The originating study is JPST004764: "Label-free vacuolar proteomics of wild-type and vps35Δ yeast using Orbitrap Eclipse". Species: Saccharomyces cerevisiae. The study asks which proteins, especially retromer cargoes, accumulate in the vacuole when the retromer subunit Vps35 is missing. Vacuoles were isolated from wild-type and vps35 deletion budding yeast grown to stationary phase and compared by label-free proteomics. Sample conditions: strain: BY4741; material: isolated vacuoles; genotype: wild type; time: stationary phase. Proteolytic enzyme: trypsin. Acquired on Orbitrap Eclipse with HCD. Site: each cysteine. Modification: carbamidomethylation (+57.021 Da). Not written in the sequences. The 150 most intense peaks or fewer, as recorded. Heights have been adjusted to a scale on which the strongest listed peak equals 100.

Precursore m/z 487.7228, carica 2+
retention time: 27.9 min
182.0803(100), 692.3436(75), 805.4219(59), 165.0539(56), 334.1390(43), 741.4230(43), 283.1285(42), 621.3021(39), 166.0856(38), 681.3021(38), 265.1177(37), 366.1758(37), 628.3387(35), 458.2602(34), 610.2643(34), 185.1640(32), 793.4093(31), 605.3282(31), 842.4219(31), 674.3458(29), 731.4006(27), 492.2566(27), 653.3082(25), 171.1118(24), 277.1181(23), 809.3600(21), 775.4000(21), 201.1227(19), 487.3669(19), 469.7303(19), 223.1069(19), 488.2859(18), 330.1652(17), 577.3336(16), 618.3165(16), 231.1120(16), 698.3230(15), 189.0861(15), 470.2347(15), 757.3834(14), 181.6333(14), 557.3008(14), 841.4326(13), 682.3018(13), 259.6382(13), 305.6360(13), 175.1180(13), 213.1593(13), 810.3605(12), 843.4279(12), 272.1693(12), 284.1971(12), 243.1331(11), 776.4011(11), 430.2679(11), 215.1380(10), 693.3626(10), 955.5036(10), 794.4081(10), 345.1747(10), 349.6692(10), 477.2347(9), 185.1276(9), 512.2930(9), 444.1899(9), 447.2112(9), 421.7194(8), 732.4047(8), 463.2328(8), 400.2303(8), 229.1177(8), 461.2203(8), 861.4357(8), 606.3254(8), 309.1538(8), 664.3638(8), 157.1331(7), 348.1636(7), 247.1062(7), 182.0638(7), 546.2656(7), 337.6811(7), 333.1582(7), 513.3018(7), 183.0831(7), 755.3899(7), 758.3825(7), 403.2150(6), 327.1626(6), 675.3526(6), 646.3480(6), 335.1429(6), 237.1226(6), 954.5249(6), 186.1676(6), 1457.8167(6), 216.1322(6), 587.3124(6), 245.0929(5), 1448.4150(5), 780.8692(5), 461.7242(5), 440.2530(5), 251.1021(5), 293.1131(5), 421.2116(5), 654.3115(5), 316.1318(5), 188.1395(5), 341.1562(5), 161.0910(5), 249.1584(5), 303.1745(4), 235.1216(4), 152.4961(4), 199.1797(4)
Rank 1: DLHPM[Oxidation]AQF, probability 0.99
Theoretical neutral mass: 973.4328 Da
Specificity: one end was not made by the enzyme
Order not shown by the fragments: D1-L2
Peak labels:
* 166.0856 = y1+
* 681.3021 = b6+
* 366.1758 = b3+
* 610.2643 = b5+
* 653.3082 = a6+
* 277.1181 = y2-NH3+
* 809.3600 = b7+
* 201.1227 = a2+
* 682.3018 = b6+ isotope
* 305.6360 = b5++
* 810.3605 = b7+ isotope
* 463.2328 = b4+
* 229.1177 = b2+
* 348.1636 = b3-H2O+
* 546.2656 = b5-CH4SO+
* 654.3115 = a6+ isotope
* 341.1562 = b6++